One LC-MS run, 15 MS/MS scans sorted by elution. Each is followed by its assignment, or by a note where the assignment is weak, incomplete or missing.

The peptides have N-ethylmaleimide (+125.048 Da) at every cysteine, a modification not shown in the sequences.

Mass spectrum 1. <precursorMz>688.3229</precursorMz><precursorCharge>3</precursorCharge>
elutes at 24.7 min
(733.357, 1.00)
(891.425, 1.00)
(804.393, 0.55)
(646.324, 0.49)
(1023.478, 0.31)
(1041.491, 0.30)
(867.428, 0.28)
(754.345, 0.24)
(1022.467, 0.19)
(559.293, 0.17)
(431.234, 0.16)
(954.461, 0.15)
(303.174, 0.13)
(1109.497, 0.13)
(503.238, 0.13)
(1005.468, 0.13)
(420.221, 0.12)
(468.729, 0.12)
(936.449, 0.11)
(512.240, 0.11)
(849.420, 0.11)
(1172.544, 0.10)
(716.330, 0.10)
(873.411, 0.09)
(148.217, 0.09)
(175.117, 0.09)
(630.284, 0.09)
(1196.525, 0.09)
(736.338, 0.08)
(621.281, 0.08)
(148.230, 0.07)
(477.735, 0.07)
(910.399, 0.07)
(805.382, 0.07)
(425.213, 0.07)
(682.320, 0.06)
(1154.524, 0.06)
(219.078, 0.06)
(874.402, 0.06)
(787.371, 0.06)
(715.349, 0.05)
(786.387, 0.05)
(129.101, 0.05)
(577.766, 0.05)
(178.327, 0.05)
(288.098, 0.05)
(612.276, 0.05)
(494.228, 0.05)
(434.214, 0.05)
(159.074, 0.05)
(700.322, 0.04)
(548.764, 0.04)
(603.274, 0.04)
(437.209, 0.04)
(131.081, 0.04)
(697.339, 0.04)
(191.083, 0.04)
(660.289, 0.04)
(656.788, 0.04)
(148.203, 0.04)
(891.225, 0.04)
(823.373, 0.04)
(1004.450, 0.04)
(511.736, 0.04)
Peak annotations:
  129.101 a2
  131.081 int. GT-28
  159.074 int. GT
  175.117 y1
  191.083 int. SM-28
  219.078 int. SM
  303.174 y2
  425.213 b10-18^2
  431.234 y3
  434.214 b10^2
  437.209 y8-18^2
  468.729 b11-18^2
  477.735 b11^2
  511.736 y9^2
  512.240 b12-18^2
  559.293 y4
  577.766 b13-18^2
  621.281 b14-18^2
  630.284 b14^2
  646.324 y5
  682.320 parent-18^3
  700.322 b16-18^2
  715.349 y6-18
  716.330 y6-17
  733.357 y6
  736.338 b9-18
  754.345 b9
  786.387 y7-18
  787.371 y7-17
  804.393 y7
  849.420 b10-18
  867.428 b10
  873.411 y8-18
  874.402 y8-17
  891.425 y8
  936.449 b11-18
  954.461 b11
  1004.450 y9-18
  1022.467 y9
  1023.478 b12-18
  1041.491 b12
  1109.497 y10
  1154.524 b13-18
  1196.525 y11
Hits:
  GVGTHSGGTISSMSASSQQQR, 99%
Modifications: none
Precursor mass error: -1.4 ppm
Protein: CDC24 calponin (FGENESH: predicted gene_13.107, A0A0K3CT66)
Residues: 933-953
Protein's organism: Rhodotorula toruloides

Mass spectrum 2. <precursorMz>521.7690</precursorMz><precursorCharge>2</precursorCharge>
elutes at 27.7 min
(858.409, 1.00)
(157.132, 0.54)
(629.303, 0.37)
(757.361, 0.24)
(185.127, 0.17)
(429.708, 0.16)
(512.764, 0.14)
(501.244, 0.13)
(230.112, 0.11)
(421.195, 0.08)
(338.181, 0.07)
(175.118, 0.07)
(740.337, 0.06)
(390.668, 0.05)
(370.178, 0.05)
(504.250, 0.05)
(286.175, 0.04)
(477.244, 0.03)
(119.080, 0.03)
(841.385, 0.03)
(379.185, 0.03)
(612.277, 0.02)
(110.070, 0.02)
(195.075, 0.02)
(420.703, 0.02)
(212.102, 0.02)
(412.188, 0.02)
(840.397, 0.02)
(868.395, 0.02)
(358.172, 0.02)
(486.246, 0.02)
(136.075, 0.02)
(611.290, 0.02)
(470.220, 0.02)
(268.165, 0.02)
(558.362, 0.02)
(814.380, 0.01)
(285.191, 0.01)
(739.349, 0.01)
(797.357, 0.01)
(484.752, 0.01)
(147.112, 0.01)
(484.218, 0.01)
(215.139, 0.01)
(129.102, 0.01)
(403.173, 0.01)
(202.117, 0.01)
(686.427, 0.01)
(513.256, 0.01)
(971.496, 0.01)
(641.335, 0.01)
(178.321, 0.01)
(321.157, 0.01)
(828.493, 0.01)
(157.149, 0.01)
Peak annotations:
  136.075 immonium Y
  157.132 a2
  175.118 y1
  185.127 b2
  202.117 int. TQ-28
  212.102 int. TQ-18
  215.139 int. IT
  230.112 int. TQ
  268.165 b3-18
  286.175 b3
  321.157 y2-17
  338.181 y2
  358.172 int. TQQ
  379.185 y5^2
  420.703 y6-18^2
  421.195 y6-17^2
  429.708 y6^2
  477.244 y7-18^2
  484.218 y3-17
  486.246 y7^2
  501.244 y3
  512.764 parent-18^2
  513.256 parent-17^2
  611.290 y4-18
  612.277 y4-17
  629.303 y4
  740.337 y5-17
  757.361 y5
  840.397 y6-18
  841.385 y6-17
  858.409 y6
  971.496 y7
Hits:
  AITQQYYR, 99%
Modifications: none
Precursor mass error: -0.9 ppm

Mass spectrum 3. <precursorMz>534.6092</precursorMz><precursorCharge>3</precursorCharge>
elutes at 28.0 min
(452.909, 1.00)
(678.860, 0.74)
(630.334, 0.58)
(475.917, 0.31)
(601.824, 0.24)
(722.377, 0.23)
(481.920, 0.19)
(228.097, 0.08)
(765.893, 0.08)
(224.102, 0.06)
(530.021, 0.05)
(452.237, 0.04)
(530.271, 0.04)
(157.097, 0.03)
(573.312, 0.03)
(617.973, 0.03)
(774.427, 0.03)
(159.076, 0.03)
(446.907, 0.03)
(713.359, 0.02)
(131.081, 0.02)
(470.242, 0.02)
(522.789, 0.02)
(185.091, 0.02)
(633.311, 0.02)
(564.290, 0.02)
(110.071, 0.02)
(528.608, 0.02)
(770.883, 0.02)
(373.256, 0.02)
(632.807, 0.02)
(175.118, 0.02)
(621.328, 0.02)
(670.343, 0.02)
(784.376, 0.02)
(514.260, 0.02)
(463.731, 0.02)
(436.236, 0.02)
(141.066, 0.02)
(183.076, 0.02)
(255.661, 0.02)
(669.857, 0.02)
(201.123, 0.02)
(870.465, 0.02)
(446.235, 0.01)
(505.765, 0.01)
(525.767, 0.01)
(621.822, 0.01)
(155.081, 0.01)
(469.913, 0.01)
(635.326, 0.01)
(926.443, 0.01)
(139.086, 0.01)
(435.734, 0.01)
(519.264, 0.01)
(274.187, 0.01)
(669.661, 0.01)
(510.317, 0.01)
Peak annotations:
  131.081 a2
  141.066 b2-18
  155.081 int. PG
  157.097 int. SP-28
  159.076 b2
  175.118 y1
  185.091 int. SP
  228.097 b3-18
  452.909 y13^3
  481.920 y14^3
  522.789 y9^2
  528.608 parent-18^3
  564.290 y5
  573.312 y10^2
  601.824 y11^2
  621.328 y12-18^2
  621.822 y12-17^2
  630.334 y12^2
  669.857 y13-18^2
  670.343 y13-17^2
  678.860 y13^2
  722.377 y14^2
  765.893 y15^2
  774.427 y7
Hits:
  ASSPGGTNRPIGQGFR, 99%
Modifications: none
Precursor mass error: -0.8 ppm
Protein: FGENESH: predicted gene_2.432 protein (FGENESH: predicted gene_2.432, A0A0K3C9S6)
Residues: 292-307
Protein's organism: Rhodotorula toruloides

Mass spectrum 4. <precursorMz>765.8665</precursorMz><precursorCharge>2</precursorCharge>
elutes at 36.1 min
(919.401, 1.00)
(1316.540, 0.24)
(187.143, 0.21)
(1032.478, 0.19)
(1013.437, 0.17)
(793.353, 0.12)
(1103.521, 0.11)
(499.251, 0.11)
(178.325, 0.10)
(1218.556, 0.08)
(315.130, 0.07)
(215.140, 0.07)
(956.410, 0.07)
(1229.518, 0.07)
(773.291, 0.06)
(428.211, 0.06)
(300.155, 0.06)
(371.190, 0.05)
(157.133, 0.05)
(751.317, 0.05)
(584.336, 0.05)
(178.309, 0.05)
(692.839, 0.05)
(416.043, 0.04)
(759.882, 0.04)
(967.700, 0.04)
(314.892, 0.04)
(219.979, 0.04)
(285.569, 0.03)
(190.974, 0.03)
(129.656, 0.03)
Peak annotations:
  157.133 a2
  300.155 int. DAL
  315.130 int. AQD
  428.211 b4
  499.251 b5
  751.317 y7
  919.401 y9
  1032.478 y10
  1103.521 y11
  1218.556 y12
Hits:
  LAQDALPASASDEDK, 90%
Modifications: none
Precursor mass error: -1.6 ppm
Protein: UDP-glucose 4-epimerase (FGENESH: predicted gene_1.533, A0A0K3C7N3)
Residues: 53-67
Protein's organism: Rhodotorula toruloides

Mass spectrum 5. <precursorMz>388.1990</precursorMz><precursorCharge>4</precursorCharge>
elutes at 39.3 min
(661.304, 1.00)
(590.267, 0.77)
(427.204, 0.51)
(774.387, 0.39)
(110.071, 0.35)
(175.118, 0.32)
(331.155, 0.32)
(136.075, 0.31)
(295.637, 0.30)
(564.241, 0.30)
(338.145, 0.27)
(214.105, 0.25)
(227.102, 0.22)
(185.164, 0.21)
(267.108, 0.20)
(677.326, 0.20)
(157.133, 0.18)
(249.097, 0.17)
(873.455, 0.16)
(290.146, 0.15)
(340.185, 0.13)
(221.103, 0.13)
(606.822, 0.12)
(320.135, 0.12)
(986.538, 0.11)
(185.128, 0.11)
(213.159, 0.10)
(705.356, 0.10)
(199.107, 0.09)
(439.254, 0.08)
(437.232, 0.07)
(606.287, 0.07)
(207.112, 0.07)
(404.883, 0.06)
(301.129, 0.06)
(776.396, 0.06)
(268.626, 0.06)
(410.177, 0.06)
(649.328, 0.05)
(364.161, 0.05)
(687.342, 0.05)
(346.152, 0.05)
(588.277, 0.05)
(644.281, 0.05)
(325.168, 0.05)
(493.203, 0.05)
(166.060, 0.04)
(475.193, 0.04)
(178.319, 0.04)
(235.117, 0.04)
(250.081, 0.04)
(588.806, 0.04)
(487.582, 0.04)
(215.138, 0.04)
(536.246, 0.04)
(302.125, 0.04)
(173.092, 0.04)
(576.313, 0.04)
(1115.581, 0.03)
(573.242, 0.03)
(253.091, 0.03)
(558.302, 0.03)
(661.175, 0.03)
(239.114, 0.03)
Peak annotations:
  110.071 immonium H
  136.075 immonium Y
  157.133 int. LA-28
  173.092 a2
  175.118 y1
  185.128 int. LA
  185.164 int. IV-28
  199.107 int. PE-28
  213.159 int. IV
  214.105 y3^2
  227.102 int. PE
  235.117 int. HP
  239.114 int. EH-28
  249.097 int. EH-18
  253.091 int. HD
  267.108 int. EH
  290.146 y2
  295.637 y4^2
  301.129 int. YH
  320.135 b3-18
  331.155 y5^2
  338.145 b3
  340.185 int. PEI
  346.152 int. EHP-18
  364.161 int. EHP
  404.883 y10^3
  410.177 y3-17
  427.204 y3
  437.232 y7^2
  439.254 int. PEIV
  493.203 int. EHPE
  536.246 a5
  564.241 b5
  573.242 y4-17
  590.267 y4
  606.822 y10^2
  644.281 y5-17
  649.328 a6
  661.304 y5
  677.326 b6
  774.387 y6
  776.396 b7
  873.455 y7
  986.538 y8
  1115.581 y9
Hits:
  AEHPEIVLAYHDR, 99%
Modifications: none
Precursor mass error: -1.0 ppm

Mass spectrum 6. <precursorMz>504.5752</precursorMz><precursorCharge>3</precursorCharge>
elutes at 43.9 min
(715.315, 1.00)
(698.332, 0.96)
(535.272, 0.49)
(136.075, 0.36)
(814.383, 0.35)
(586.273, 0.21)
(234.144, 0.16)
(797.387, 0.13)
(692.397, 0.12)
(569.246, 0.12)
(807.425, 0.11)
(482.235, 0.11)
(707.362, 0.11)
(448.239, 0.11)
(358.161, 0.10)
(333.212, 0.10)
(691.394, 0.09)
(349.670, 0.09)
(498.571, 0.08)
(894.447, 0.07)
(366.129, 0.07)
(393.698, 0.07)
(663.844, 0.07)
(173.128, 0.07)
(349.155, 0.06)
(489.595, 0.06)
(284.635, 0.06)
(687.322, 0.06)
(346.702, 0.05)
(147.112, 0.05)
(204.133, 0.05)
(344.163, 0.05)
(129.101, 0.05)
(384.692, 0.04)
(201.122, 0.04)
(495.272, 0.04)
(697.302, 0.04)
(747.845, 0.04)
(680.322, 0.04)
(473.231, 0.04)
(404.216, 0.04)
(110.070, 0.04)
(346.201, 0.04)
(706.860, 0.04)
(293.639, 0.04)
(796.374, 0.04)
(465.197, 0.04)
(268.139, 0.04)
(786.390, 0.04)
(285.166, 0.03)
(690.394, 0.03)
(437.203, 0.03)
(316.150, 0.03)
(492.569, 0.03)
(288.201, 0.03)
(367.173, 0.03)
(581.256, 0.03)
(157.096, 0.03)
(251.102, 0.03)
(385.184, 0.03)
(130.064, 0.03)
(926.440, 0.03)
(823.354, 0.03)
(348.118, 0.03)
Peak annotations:
  129.101 y1-18
  136.075 immonium Y
  147.112 y1
  234.144 y2
  251.102 int. YS
  268.139 y5^2
  284.635 b4-18^2
  285.166 b2
  293.639 b4^2
  333.212 y3
  348.118 int. YSD-18
  349.155 b5-18^2
  349.670 y6^2
  358.161 b5^2
  366.129 int. YSD
  448.239 y4
  465.197 int. VYSD
  498.571 parent-18^3
  535.272 y5
  569.246 b4-17
  581.256 b9-18^2
  586.273 b4
  680.322 y6-18
  687.322 a5
  697.302 b5-18
  698.332 y6
  715.315 b5
  786.390 a6
  796.374 b6-18
  814.383 b6
  926.440 y8
Hits:
  QRWDEVYSDVSK, 99%
Modifications: none
Precursor mass error: -1.0 ppm
Protein: Peptidase S54 rhomboid domain-containing protein (FGENESH: predicted gene_2.247, A0A0K3C998)
Residues: 91-102
Protein's organism: Rhodotorula toruloides

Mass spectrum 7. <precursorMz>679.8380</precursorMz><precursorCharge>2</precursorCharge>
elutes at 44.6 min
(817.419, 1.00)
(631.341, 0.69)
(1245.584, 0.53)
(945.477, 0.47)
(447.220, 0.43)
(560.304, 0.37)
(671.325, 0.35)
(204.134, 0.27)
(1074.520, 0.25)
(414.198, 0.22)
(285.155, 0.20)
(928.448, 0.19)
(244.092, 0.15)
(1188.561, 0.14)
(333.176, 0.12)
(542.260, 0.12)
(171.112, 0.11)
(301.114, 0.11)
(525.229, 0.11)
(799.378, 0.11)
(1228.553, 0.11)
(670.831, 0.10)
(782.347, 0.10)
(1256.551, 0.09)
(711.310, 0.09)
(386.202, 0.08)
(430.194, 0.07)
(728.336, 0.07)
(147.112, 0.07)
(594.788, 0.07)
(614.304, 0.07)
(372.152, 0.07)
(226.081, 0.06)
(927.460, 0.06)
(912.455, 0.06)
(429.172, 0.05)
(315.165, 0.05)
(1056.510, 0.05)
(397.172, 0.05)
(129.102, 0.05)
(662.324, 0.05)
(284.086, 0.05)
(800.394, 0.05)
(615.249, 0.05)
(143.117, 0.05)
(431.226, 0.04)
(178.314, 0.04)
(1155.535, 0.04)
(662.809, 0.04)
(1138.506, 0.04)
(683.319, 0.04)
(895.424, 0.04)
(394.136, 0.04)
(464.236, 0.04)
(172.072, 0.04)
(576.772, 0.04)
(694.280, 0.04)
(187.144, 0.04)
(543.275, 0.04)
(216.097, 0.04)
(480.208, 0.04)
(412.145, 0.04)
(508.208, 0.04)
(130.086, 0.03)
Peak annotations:
  129.102 y1-18
  130.086 y1-17
  143.117 a2
  147.112 y1
  171.112 b2
  172.072 int. GN
  204.134 y2
  216.097 int. NE-28
  226.081 int. NE-18
  244.092 int. NE
  285.155 b3
  301.114 int. GNE
  315.165 y3-18
  333.176 y3
  372.152 int. NEQ
  386.202 a4
  397.172 b4-17
  414.198 b4
  429.172 int. GNEQ
  430.194 y4-17
  447.220 y4
  464.236 y8-18^2
  525.229 b5-17
  542.260 b5
  543.275 y5-17
  560.304 y5
  594.788 y10^2
  631.341 y6
  670.831 parent-18^2
  671.325 parent-17^2
  711.310 b6-17
  728.336 b6
  782.347 b7-17
  799.378 b7
  800.394 y7-17
  817.419 y7
  895.424 b8-17
  912.455 b8
  927.460 y8-18
  928.448 y8-17
  945.477 y8
  1056.510 y9-18
  1074.520 y9
  1138.506 b10-17
  1155.535 b10
  1188.561 y10
  1228.553 y11-17
  1245.584 y11
Hits:
  IGNEQWALNEGK, 99%
Modifications: none
Precursor mass error: -0.9 ppm

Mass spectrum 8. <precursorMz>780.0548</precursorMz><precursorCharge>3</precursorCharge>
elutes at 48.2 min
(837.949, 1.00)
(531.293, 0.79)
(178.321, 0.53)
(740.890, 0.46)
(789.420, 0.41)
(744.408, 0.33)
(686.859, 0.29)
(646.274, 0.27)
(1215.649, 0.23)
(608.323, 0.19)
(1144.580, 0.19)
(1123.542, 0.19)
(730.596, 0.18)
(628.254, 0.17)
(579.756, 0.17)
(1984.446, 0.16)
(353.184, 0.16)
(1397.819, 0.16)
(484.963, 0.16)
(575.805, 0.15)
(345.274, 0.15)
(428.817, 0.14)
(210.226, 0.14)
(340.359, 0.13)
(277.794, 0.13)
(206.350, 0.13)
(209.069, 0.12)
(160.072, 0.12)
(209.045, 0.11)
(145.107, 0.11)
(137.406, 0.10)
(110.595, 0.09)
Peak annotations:
  353.184 int. PAPS
  531.293 y5
  608.323 y12^2
  646.274 b7-18
  740.890 y15^2
  744.408 y7
  789.420 y16^2
  837.949 y17^2
  1123.542 b12
  1215.649 y12
Hits:
  SSSAETTPPPPAPSSSLNVPSTAR, 90%
Modifications: none
Precursor mass error: -1.0 ppm

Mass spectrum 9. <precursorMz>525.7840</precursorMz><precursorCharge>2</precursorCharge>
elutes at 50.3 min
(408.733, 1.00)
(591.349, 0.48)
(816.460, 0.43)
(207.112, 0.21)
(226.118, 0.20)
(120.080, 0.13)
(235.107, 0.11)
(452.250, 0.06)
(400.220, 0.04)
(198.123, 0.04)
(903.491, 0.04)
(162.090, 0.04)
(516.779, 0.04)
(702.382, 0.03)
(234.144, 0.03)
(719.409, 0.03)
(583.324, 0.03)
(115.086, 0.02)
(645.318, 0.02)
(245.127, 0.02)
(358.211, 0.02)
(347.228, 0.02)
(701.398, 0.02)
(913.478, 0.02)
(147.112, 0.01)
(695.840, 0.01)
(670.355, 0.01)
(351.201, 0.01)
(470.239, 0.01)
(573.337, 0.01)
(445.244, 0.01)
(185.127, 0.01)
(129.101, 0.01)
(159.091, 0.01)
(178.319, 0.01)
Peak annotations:
  120.080 immonium F
  129.101 y1-18
  147.112 y1
  198.123 int. PQ-28
  207.112 a2
  226.118 int. PQ
  234.144 y2
  235.107 b2
  245.127 int. PF
  347.228 y3
  351.201 y6-18^2
  358.211 int. PFI
  400.220 y7-17^2
  408.733 y7^2
  445.244 int. PFIS
  452.250 y8^2
  470.239 int. PQPF
  516.779 parent-18^2
  573.337 y5-18
  583.324 int. PQPFI
  591.349 y5
  670.355 int. PQPFIS
  701.398 y6-18
  702.382 y6-17
  719.409 y6
  816.460 y7
  903.491 y8
Hits:
  FSPQPFISK, 99%
Modifications: none
Precursor mass error: -1.1 ppm

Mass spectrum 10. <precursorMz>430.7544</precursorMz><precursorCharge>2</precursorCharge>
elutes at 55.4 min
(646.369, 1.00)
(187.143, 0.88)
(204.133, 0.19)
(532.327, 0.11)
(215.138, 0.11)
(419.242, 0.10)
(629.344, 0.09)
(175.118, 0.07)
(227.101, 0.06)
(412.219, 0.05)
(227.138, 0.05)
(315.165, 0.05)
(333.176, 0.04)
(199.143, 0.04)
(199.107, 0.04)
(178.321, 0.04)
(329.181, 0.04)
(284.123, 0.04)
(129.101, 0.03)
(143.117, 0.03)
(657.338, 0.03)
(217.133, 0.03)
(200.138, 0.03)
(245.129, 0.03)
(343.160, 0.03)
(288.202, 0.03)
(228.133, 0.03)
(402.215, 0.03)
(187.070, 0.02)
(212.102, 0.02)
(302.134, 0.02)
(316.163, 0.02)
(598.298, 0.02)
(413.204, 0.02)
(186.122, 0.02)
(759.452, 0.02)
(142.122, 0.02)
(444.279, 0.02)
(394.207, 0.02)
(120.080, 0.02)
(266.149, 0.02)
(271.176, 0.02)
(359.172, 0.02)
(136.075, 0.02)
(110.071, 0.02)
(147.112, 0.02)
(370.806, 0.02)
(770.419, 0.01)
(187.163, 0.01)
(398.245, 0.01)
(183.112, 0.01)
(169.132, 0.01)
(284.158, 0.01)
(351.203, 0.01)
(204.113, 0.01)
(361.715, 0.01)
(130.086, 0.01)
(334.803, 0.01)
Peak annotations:
  175.118 y1
  187.143 a2
  200.138 int. IN-28
  215.138 b2
  228.133 int. IN
  245.129 int. LM
  271.176 y2-17
  288.202 y2
  329.181 b3
  359.172 int. NLM
  402.215 y3-17
  419.242 y3
  532.327 y4
  629.344 y5-17
  646.369 y5
  759.452 y6
Hits:
  TINLMIR, 99%
Modifications: none
Precursor mass error: -0.8 ppm

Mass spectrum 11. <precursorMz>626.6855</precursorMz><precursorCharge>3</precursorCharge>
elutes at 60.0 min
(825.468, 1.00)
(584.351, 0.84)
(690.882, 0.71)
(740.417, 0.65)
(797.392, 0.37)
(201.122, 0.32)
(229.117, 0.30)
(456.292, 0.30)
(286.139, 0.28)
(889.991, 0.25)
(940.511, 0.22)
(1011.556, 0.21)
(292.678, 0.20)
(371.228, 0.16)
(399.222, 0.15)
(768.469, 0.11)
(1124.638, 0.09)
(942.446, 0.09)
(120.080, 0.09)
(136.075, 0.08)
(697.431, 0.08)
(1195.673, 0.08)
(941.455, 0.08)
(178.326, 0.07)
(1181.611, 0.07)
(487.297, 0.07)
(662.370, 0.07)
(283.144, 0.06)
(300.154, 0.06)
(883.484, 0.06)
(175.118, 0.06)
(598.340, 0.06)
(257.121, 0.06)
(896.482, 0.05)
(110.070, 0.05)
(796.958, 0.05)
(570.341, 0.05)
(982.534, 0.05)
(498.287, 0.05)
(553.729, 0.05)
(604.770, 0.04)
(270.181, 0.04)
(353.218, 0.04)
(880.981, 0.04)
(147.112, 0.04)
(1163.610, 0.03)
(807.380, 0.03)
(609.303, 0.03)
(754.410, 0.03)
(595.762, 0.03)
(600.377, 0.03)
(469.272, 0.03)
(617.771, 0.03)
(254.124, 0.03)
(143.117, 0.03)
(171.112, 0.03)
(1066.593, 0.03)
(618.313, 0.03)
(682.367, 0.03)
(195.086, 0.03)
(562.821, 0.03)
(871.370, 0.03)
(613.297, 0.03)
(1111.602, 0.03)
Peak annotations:
  143.117 int. GL-28
  147.112 y1
  171.112 int. GL
  201.122 a2
  229.117 b2
  257.121 int. GQA
  270.181 int. GLV
  286.139 b3
  292.678 y5^2
  300.154 int. EGL
  371.228 a4
  399.222 b4
  487.297 y4
  498.287 b5
  562.821 y11^2
  584.351 y5
  598.340 y12^2
  662.370 y13^2
  682.367 y14-17^2
  690.882 y14^2
  697.431 y6
  740.417 y15^2
  754.410 b8
  768.469 y7
  796.958 y16^2
  825.468 y17^2
  880.981 y18-18^2
  889.991 y18^2
  940.511 y9
  1011.556 y10
  1124.638 y11
  1163.610 b13-18
  1181.611 b13
  1195.673 y12
Hits:
  VEGLVGQALAGDALPPSRK, 99%
Modifications: none
Precursor mass error: -1.3 ppm
Protein: Putative ribosomal protein (FGENESH: predicted gene_10.2, A0A0K3CI39)
Residues: 680-698
Protein's organism: Rhodotorula toruloides

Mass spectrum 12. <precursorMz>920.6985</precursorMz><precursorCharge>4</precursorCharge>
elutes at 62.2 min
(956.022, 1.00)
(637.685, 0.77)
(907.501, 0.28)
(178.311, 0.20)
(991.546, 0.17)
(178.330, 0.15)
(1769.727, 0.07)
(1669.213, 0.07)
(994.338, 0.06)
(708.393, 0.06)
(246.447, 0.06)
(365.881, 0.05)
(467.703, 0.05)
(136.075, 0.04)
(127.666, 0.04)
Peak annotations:
  136.075 immonium Y
  637.685 y19^3
  708.393 y14^2
  907.501 y9
  956.022 y19^2
  991.546 y20^2
  1769.727 b17
Hits:
  NGSFLHTYGPGDSDSYAPPSLTPSRPAPPVPPSASR, 60%

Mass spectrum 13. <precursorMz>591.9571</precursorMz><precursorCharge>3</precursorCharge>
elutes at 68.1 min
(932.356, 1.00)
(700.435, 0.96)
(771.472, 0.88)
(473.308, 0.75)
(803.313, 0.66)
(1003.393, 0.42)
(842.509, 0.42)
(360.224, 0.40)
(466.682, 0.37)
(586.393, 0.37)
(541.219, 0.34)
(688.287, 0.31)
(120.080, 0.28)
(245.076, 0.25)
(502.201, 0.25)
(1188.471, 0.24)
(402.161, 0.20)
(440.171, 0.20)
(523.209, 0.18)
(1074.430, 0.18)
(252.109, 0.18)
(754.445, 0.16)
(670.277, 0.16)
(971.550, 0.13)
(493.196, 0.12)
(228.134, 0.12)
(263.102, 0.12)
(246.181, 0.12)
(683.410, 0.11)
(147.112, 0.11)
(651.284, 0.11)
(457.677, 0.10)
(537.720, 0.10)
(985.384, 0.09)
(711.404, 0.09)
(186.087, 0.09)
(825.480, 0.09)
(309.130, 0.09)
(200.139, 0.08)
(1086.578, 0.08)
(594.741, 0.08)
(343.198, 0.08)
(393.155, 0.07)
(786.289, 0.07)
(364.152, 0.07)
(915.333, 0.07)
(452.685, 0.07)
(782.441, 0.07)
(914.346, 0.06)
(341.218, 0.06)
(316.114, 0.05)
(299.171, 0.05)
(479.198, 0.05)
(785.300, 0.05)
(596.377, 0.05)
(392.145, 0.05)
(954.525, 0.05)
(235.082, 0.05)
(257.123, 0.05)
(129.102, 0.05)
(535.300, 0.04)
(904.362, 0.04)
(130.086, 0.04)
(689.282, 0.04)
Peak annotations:
  120.080 immonium F
  129.102 y1-18
  130.086 y1-17
  147.112 y1
  186.087 int. AN
  200.139 int. NI-28
  228.134 int. NI
  235.082 b2-17
  245.076 int. DE
  246.181 y2
  252.109 b2
  257.123 int. AAN
  263.102 int. FD
  299.171 int. ANI
  309.130 b3
  316.114 int. DEA
  341.218 int. NIL
  343.198 y3-17
  360.224 y3
  364.152 int. TFD
  392.145 int. FDE
  393.155 b7-18^2
  402.161 b7^2
  440.171 b4
  457.677 b8-18^2
  466.682 b8^2
  473.308 y4
  493.196 b9-18^2
  502.201 b9^2
  523.209 b5-18
  537.720 b10^2
  541.219 b5
  586.393 y5
  594.741 b11^2
  651.284 b12^2
  670.277 b6-18
  683.410 y6-17
  688.287 b6
  700.435 y6
  754.445 y7-17
  771.472 y7
  785.300 b7-18
  786.289 b7-17
  803.313 b7
  825.480 y8-17
  842.509 y8
  904.362 a8
  914.346 b8-18
  915.333 b8-17
  932.356 b8
  954.525 y9-17
  971.550 y9
  985.384 b9-18
  1003.393 b9
  1074.430 b10
  1086.578 y10
  1188.471 b11
Hits:
  NHGMTFDEAANILNVK, 95%
Modifications: none
Precursor mass error: -1.2 ppm

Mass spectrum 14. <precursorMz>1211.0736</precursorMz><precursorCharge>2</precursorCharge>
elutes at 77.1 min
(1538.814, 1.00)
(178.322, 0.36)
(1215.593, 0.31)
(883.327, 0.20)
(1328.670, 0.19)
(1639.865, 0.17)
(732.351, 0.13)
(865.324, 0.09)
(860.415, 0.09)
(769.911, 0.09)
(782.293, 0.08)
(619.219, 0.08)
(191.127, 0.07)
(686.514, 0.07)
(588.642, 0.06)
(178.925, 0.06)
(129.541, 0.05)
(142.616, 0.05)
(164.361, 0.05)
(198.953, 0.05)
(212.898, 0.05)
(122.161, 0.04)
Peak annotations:
  619.219 b6
  732.351 y6
  769.911 y13^2
  860.415 y7
  865.324 b8-18
  883.327 b8
  1215.593 y10
  1328.670 y11
  1538.814 y13
  1639.865 y14
Hits:
  TDTADDYTPLLNQLQAEEVER, 90%
Modifications: none
Precursor mass error: -0.7 ppm

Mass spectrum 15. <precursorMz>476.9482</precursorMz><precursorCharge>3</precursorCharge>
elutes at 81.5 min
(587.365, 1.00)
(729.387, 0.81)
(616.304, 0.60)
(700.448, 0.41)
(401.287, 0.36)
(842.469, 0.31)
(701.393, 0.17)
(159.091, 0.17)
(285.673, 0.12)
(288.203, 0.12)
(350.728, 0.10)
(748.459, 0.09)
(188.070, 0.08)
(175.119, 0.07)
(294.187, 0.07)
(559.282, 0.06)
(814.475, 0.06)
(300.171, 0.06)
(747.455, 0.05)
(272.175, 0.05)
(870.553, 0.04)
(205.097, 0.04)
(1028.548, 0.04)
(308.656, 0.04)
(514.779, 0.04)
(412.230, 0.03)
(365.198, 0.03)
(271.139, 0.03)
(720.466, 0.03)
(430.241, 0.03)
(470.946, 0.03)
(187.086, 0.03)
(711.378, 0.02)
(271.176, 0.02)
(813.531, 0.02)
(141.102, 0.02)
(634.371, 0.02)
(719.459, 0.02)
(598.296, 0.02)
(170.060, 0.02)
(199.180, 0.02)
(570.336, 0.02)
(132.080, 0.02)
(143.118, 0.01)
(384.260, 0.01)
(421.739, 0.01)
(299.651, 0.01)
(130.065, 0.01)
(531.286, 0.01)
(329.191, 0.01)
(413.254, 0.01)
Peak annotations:
  159.091 immonium W
  175.119 y1
  271.139 b5-18^2
  271.176 y2-17
  272.175 int. LW-28
  285.673 y4-17^2
  288.203 y2
  294.187 y4^2
  299.651 b6-18^2
  300.171 int. LW
  308.656 b6^2
  329.191 b3
  350.728 y5^2
  365.198 b7^2
  384.260 y3-17
  401.287 y3
  412.230 b4-18
  413.254 int. LLW
  421.739 b8^2
  430.241 b4
  470.946 parent-18^3
  514.779 b9^2
  531.286 a5
  559.282 b5
  570.336 y4-17
  587.365 y4
  598.296 b6-18
  616.304 b6
  700.448 y5
  701.393 a7
  711.378 b7-18
  729.387 b7
  813.531 y6
  814.475 a8
  842.469 b8
  870.553 y7
  1028.548 b9
Hits:
  RTATEGLLWLLR, 99%
Modifications: none
Precursor mass error: -1.5 ppm

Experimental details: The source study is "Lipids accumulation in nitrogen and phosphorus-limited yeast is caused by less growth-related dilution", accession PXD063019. Species listed for the study: Yarrowia lipolytica and Rhodotorula toruloides. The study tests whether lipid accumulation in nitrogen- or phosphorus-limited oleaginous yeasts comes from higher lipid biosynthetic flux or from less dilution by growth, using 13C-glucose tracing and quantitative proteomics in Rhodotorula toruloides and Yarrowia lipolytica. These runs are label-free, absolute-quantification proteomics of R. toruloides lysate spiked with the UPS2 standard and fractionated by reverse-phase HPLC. Experimental condition: strain: IFO0880; material: cells; method: label-free data-dependent acquisition, Orbitrap Fusion Lumos. Proteins were cut into peptides with trypsin. Fragmentation by HCD.